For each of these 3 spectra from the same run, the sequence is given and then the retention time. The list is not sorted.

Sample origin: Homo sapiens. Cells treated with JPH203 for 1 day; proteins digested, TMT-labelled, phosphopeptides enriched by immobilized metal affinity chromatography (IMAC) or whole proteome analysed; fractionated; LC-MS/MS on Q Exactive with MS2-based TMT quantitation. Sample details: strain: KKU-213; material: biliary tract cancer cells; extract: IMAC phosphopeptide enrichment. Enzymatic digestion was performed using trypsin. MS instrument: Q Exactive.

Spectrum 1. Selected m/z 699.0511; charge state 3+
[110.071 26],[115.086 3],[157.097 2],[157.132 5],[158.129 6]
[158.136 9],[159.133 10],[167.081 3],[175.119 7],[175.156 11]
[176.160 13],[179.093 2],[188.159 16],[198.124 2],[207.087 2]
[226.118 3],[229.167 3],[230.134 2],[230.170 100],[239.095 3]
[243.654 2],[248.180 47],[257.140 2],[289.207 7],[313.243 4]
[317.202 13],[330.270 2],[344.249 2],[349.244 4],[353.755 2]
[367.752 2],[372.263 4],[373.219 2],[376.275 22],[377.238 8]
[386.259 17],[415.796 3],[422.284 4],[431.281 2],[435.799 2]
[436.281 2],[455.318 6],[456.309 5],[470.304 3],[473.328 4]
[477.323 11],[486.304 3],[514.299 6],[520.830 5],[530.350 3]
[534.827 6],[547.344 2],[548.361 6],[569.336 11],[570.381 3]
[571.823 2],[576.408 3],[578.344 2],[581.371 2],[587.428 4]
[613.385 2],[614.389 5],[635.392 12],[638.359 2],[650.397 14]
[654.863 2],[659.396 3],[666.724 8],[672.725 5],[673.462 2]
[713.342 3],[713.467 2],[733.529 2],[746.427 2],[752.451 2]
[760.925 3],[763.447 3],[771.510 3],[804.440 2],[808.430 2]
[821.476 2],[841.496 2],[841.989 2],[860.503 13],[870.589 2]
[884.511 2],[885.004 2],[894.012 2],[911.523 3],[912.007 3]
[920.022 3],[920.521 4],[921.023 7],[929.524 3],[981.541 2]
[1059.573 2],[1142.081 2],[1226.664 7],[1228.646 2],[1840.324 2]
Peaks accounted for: 376.28 [y1] | 477.32 [y2] | 548.36 [y3] | 635.39 [y4] | 763.45 [y5] | 860.50 [y6] | 317.20 [b1] | 771.51 [b3] | 386.26 [b3²⁺] | 470.30 [b5²⁺] | 534.83 [b6²⁺] | 530.35 [y3-H2O] | 746.43 [y5-NH3] | 373.22 [y5-H2O²⁺] | 929.52 [y7-H3PO4] | 1226.66 [y10-H3PO4] | 569.34 [b7-H3PO4²⁺] | 760.93 [b11-H3PO4²⁺] | 289.21 [a1] | 752.45 [internal PK(+229.16)PAE] | 230.17 [cleaved tag]
Likeliest peptide: (+229.16)-SPK(+229.16)PAES(+79.97)PQSATK(+229.16) (almost certain, 99%)
tR = 43.7 min

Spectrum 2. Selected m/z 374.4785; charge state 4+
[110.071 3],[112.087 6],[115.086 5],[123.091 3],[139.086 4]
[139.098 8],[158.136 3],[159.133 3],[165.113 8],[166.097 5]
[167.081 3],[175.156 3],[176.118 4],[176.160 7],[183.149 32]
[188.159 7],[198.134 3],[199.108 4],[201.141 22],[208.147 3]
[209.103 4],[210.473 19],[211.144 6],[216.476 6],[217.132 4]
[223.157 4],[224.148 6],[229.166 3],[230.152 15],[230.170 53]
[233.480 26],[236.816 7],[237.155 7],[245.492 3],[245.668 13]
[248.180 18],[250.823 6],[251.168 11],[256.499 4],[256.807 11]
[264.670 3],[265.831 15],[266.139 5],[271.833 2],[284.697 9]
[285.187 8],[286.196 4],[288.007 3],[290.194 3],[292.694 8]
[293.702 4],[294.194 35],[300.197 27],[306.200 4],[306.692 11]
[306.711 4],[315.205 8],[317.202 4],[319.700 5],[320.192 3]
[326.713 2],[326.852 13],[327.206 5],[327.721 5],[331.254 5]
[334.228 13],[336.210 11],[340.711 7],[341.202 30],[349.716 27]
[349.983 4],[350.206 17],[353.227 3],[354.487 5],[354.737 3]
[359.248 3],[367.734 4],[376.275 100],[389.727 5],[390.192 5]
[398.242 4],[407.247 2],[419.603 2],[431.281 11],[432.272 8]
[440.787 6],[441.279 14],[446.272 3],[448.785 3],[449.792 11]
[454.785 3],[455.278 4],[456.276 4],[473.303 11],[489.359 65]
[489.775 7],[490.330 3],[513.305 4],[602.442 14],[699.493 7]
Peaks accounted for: 376.28 [y1] | 489.36 [y2] | 602.44 [y3] | 699.49 [y4] | 317.20 [b1] | 473.30 [b2] | 237.16 [b2²⁺] | 315.21 [b3²⁺] | 210.47 [b3³⁺] | 266.14 [b4³⁺] | 359.25 [y1-NH3] | 456.28 [b2-NH3] | 306.20 [b3-H2O²⁺] | 306.69 [b3-NH3²⁺] | 349.72 [b4-H3PO4²⁺] | 390.19 [b4-NH3²⁺] | 398.24 [b5-H3PO4²⁺] | 454.79 [b6-H3PO4²⁺] | 349.98 [p-H3PO4⁴⁺] | 112.09 [R-NH3 immonium] | 230.17 [cleaved tag]
Likeliest peptide: (+229.16)-SRRS(+79.97)PLLK(+229.16) (almost certain, 99%)
tR = 40.0 min

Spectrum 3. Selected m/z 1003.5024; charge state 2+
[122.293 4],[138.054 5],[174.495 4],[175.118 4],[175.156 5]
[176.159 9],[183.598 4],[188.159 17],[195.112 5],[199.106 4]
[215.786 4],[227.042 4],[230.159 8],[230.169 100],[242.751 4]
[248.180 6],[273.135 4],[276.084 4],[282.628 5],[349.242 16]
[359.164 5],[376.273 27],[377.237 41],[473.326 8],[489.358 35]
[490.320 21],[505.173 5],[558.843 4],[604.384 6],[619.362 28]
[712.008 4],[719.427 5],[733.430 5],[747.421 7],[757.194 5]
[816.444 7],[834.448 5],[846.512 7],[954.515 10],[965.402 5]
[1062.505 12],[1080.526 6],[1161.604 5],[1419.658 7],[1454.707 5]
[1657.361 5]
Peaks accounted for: 376.27 [y1] | 489.36 [y2] | 604.38 [y3] | 733.43 [y4] | 846.51 [y5] | 377.24 [b1] | 490.32 [b2] | 619.36 [b3] | 747.42 [b4] | 1161.60 [y8-H3PO4] | 816.44 [b5-H3PO4] | 1062.51 [b7-H3PO4] | 1419.66 [b10-H3PO4] | 349.24 [a1] | 719.43 [a4] | 954.52 [p-H3PO4²⁺] | 230.17 [cleaved tag]
Likeliest peptide: (+229.16)-FLEQS(+79.97)MDIEDLK(+229.16) (almost certain, 99%)
tR = 91.3 min